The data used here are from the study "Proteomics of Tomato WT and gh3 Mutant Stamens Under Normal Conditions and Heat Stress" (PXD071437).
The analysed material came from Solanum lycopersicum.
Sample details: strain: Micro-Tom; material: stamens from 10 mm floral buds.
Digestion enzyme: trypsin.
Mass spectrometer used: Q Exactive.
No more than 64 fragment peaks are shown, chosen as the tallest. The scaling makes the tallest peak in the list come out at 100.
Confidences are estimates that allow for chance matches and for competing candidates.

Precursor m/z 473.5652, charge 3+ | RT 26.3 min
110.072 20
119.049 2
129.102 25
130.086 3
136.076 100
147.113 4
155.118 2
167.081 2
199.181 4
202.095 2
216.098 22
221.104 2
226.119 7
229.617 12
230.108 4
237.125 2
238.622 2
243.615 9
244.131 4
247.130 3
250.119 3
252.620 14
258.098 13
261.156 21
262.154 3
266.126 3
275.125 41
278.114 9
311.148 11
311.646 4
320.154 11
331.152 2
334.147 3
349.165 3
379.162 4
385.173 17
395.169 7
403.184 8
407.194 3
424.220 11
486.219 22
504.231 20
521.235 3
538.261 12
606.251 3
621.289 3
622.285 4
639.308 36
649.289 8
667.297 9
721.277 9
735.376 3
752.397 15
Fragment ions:
- Imm-H, 110.072
- y_1-H2O, 129.102
- y_1-NH3, 130.086
- Imm-Y, 136.076
- y_1, 147.113
- b_3^2, 202.095
- int. TN, 216.098
- b_4-H2O^2, 243.615
- y_2-NH3, 244.131
- a_2, 247.130
- int. NY-CO, 250.119
- b_4^2, 252.620
- y_2, 261.156
- int. HQ, 266.126
- b_2, 275.125
- int. NY, 278.114
- y_5-H2O^2, 311.148
- y_5-NH3^2, 311.646
- y_5^2, 320.154
- b_5^2, 334.147
- int. TNY, 379.162
- b_3-H2O, 385.173
- b_3, 403.184
- y_3-NH3, 407.194
- y_3, 424.220
- b_4-H2O, 486.219
- b_4, 504.231
- y_4-NH3, 521.235
- y_4, 538.261
- y_5-NH3, 622.285
- y_5, 639.308
- b_5-H2O, 649.289
- b_5, 667.297
- y_6-NH3, 735.376
- y_6, 752.397
First choice: HHQTYITNYNK (0.99)
PTMs: none
Chemical formula: C63H91N19O19
Theoretical neutral mass: 1417.6739 Da
Error: -0.1 ppm
Share of listed intensity explained: 86%
Bonds covered: 9 of 10
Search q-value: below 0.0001